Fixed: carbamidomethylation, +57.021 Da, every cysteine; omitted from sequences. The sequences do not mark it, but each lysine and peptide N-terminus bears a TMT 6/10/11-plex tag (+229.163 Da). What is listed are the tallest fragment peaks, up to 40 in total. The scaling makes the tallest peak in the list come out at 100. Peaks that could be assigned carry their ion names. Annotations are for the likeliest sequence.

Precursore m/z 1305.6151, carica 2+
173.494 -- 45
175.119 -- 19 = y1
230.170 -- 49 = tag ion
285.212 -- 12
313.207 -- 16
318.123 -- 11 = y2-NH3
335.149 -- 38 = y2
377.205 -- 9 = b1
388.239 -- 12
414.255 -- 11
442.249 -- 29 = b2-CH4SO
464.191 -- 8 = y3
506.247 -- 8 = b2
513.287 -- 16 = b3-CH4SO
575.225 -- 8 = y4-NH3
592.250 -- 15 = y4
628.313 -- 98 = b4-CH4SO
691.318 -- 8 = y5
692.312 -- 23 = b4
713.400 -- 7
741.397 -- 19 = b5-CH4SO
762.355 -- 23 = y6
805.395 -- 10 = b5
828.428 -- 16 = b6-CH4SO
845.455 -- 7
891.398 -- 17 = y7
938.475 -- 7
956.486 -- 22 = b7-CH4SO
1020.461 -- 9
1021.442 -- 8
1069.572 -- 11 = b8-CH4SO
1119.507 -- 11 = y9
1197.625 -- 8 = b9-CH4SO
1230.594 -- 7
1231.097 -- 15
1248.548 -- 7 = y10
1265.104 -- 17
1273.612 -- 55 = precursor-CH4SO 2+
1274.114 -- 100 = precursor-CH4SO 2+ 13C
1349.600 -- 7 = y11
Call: M[Oxidation]EADLSQLQTEVEEAVQECR
Reliability: 0.99
Other candidates: none
Modified residues: oxidation on M1
Formula: C103[13C]4H177N28[15N]O42S2
Monoisotopic mass: 2609.2152 Da
Explained intensity: 79%
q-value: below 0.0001
Measured neutral mass: 2609.216 Da
Residues the ladder does not order: A3-D4, S6-Q9, V12-E13

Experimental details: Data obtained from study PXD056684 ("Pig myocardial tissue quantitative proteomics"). Sample origin: Sus scrofa domesticus. The sample: strain: Large White; material: myocardial tissue. The peptides come from proteins digested with trypsin. Recorded with HCD fragmentation (instrument: Orbitrap Fusion).